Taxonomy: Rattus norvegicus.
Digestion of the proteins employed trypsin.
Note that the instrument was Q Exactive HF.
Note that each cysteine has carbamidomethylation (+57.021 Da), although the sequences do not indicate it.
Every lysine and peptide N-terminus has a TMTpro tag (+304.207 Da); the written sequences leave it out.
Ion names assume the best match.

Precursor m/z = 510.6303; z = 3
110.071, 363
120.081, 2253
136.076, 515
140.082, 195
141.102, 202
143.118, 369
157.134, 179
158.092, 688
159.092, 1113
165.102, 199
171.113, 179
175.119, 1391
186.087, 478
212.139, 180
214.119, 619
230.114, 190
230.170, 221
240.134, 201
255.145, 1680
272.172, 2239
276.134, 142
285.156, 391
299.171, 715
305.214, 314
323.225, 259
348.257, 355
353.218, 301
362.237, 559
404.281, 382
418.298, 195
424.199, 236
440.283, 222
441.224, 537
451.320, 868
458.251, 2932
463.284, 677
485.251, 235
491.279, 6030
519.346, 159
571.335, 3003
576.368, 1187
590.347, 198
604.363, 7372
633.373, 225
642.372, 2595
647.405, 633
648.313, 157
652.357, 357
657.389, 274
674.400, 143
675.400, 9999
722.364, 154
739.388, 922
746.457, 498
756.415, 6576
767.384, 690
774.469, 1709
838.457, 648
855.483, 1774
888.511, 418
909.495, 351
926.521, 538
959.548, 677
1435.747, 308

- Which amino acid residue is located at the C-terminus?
  The residue is arginine (R).

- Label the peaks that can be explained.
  [(175.119, "y_1"), (272.172, "y_2"), (458.251, "y_3"), (571.335, "y_4"), (642.372, "y_5"), (756.415, "y_6"), (855.483, "y_7"), (926.521, "y_8"), (362.237, "b_1"), (491.279, "b_2"), (604.363, "b_3"), (675.400, "b_4"), (774.469, "b_5"), (888.511, "b_6"), (959.548, "b_7"), (158.092, "y_1-NH3"), (255.145, "y_2-NH3"), (441.224, "y_3-NH3"), (739.388, "y_6-NH3"), (838.457, "y_7-NH3"), (909.495, "y_8-NH3"), (657.389, "b_4-H2O"), (463.284, "a_2"), (576.368, "a_3"), (647.405, "a_4"), (143.118, "int AV-CO"), (171.113, "int AV"), (186.087, "int NA"), (214.119, "int VN"), (285.156, "int AVN"), (299.171, "int NAL"), (485.251, "int NALW"), (159.092, "imm. W"), (305.214, "whole tag")]

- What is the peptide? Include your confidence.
  * GEIAVNALWPR | 99%

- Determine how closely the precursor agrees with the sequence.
  By calculation the m/z is 510.6302, which means an error of +0.3 ppm.

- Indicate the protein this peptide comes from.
  Hydroxysteroid dehydrogenase-like protein 2 (Hsdl2, Q4V8F9), residues 188 to 198 (not unique: other genes encoding it, 1).

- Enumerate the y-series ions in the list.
  y1, y2, y3, y4, y5, y6, y7 and y8.